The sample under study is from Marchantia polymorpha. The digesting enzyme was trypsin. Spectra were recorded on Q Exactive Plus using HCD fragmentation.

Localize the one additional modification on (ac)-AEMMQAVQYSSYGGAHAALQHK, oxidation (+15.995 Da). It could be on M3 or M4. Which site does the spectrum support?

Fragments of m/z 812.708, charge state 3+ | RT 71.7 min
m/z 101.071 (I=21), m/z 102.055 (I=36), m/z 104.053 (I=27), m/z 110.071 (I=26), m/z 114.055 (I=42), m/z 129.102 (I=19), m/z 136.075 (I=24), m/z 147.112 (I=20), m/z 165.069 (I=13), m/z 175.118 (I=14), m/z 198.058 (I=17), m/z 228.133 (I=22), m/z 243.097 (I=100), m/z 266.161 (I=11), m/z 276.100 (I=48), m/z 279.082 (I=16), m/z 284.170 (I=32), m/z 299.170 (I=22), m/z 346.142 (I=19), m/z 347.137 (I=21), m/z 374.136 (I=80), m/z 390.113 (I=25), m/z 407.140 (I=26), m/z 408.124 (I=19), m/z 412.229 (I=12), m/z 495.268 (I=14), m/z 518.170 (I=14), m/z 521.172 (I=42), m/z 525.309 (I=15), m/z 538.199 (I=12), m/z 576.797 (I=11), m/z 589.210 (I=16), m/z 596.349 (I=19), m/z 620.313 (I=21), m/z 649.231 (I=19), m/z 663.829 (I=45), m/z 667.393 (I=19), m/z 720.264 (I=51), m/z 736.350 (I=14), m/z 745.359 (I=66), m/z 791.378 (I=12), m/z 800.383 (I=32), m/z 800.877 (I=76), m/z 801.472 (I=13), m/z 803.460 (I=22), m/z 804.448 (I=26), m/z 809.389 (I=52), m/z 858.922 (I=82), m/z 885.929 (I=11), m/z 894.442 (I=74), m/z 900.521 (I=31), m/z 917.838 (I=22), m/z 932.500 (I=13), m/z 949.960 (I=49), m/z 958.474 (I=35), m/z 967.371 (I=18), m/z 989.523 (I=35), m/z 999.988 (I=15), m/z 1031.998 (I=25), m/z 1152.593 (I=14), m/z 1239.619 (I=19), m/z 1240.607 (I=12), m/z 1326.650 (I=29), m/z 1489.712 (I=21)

For b3 at 374.136 and y19²⁺ at 1031.998, M4 gives a match and placement on M3 gives none. Site = M4; peptide = (ac)-AEMM(ox)QAVQYSSYGGAHAALQHK.

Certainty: very strong
Explained peaks: imm(Q) at 101.07, imm(E) at 102.06, imm(M) at 104.05, imm(H) at 110.07, b1 at 114.06, y1-H2O at 129.10, imm(Y) at 136.08, y1 at 147.11, int. VQ at 228.13, b2 at 243.10, y2-H2O at 266.16, int. M(ox)Q at 276.10, int. MM(ox) at 279.08, y2 at 284.17, int. QAV at 299.17, a3 at 346.14, int. M(ox)QA at 347.14, b3 at 374.14, int. EMM(ox)-H2O at 390.11, int. MM(ox)Q at 407.14, int. EMM(ox) at 408.12, y3 at 412.23, y10²⁺ at 495.27, b4 at 521.17, y4 at 525.31, y11²⁺ at 576.80, y5 at 596.35, y12²⁺ at 620.31, b5 at 649.23, y13²⁺ at 663.83, y6 at 667.39, b6 at 720.26, y14-H2O²⁺ at 736.35, y14²⁺ at 745.36, y15-H2O²⁺ at 800.38, y15-NH3²⁺ at 800.88, y7 at 804.45, y15²⁺ at 809.39, y16²⁺ at 858.92, y17-NH3²⁺ at 885.93, y17²⁺ at 894.44, y9 at 932.50, y18-NH3²⁺ at 949.96, y18²⁺ at 958.47, y10 at 989.52, y19-CH4SO²⁺ at 999.99, y19²⁺ at 1032.00, y11 at 1152.59, y12 at 1239.62, y13 at 1326.65, y14 at 1489.71